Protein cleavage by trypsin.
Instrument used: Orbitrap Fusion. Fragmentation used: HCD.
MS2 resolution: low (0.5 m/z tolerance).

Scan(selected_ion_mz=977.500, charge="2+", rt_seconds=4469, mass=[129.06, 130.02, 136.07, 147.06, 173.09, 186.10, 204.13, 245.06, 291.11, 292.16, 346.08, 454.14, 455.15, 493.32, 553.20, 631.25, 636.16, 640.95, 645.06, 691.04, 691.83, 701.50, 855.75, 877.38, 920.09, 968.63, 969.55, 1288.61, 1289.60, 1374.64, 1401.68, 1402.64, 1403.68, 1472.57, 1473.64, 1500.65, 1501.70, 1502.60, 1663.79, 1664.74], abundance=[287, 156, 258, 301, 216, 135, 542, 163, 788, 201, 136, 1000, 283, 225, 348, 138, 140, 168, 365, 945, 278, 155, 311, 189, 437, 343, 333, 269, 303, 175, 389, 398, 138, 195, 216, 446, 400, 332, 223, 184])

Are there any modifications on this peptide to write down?
No reportable modification.

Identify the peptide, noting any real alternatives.
DETIDFRGPSGLLVYSGK
Assignment confidence: 99%

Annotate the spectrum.
- y1-18, 129.06
- imm. Y, 136.07
- y1, 147.06
- y2-18, 186.10
- y2, 204.13
- b2, 245.06
- y3, 291.11
- b3, 346.08
- y4, 454.14
- y4 isotope, 455.15
- y5, 553.20
- b12^2, 645.06
- y13^2, 691.04
- b13^2, 701.50
- y16^2, 855.75
- b7, 877.38
- y17^2, 920.09
- p-18^2, 968.63
- b12, 1288.61
- b13, 1401.68
- b13 isotope, 1402.64
- b14, 1500.65
- b14 isotope, 1501.70
- b15, 1663.79
- b15 isotope, 1664.74

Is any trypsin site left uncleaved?
Count: 1. Location: after R7.